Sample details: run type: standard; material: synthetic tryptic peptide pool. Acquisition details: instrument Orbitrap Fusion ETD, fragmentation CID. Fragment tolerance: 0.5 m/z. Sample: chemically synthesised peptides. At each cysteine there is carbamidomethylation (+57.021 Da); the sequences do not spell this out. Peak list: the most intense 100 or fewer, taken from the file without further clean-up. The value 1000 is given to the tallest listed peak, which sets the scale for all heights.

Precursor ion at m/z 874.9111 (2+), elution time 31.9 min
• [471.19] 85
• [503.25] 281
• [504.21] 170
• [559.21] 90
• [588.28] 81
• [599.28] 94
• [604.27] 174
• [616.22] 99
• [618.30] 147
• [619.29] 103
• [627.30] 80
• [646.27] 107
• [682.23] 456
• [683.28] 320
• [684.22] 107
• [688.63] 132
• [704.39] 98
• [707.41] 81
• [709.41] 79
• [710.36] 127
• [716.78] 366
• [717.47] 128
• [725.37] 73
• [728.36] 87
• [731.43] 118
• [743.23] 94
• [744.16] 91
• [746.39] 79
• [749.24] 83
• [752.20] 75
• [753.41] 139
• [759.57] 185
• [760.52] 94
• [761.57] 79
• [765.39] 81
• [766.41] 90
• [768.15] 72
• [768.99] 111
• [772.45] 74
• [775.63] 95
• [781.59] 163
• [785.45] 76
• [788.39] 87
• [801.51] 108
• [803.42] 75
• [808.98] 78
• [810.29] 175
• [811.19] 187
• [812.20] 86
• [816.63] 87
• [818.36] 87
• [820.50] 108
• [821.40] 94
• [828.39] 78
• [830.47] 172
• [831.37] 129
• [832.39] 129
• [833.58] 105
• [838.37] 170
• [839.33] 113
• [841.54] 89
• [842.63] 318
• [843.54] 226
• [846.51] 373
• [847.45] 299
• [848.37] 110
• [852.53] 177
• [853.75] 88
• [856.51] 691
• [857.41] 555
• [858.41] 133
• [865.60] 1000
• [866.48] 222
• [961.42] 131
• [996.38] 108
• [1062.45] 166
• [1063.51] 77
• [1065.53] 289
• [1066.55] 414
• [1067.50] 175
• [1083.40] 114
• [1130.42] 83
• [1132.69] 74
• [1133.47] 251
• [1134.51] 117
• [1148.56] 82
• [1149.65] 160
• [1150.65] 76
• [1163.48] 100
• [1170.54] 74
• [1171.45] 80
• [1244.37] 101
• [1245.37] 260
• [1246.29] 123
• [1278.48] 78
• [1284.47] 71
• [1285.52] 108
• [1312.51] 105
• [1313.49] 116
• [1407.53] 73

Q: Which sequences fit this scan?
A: VLEEDTTDDDNLELK, probability 98%

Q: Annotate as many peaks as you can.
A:
parent-H2O^2 865.60
y7 846.51
b10 1133.47
y9 1062.45
y8 961.42
y6 731.43
b10+i 1134.51
y13^2 768.99
y10 1163.48
y5 616.22
y12^2 704.39
b7 788.39
b4 471.19
y7-H2O 828.39
y11 1278.48
y9+i 1063.51
y12 1407.53